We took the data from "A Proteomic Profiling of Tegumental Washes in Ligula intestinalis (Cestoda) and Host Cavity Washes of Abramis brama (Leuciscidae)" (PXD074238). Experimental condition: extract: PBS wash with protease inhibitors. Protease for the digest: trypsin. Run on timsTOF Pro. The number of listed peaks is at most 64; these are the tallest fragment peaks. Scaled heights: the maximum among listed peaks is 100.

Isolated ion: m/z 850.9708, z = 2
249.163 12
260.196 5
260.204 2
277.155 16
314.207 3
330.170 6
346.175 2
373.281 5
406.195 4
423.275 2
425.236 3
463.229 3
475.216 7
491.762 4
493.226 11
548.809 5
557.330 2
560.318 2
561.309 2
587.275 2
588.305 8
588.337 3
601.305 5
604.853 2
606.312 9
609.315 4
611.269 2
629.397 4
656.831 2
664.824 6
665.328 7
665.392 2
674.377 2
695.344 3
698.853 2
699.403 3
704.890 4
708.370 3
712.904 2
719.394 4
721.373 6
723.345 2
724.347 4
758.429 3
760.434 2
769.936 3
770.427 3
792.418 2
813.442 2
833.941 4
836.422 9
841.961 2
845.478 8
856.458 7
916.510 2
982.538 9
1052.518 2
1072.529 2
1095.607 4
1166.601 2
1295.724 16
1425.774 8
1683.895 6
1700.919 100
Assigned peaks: 260.196 = y(2) +IK, 373.281 = y(3) +L, 629.397 = y(5) +QQ, 758.429 = y(6) +Q(+0.98), 845.478 = y(7) +S, 982.538 = y(8) +H, 491.762 = y(8)++, 1095.607 = y(9) +L, 604.853 = y(10)++ +L, 1295.724 = y(11) +S, 712.904 = y(12)++ +E, 277.155 = b(2) +YL, 406.195 = b(3) +E, 493.226 = b(4) +S, 606.312 = b(5) +L, 719.394 = b(6) +L, 856.458 = b(7) +H, 1072.529 = b(9) +SQ(+0.98), 664.824 = b(11)++ +QQ, 721.373 = b(12)++ +L, 760.434 = y(13)-H2O++, 475.216 = b(4)-H2O, 588.305 = b(5)-H2O, 249.163 = a(2), 841.961 = p-H2O++, 1700.919 = p, 314.207 = internal SLL, 665.328 = b(11)++ 13C
Candidates: {"YLESLLHSQ(+0.98)QQLIK": 0.98}
Mods: deamidation on Q9
Chemical formula: C77H125N19O24
Precursor error: +7.4 ppm
Matched intensity: 71%
Backbone bonds with an ion: 10 of 13
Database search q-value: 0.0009
Measured neutral mass: 1699.927 Da
Order not shown by the fragments: Y1-L2, I13-K14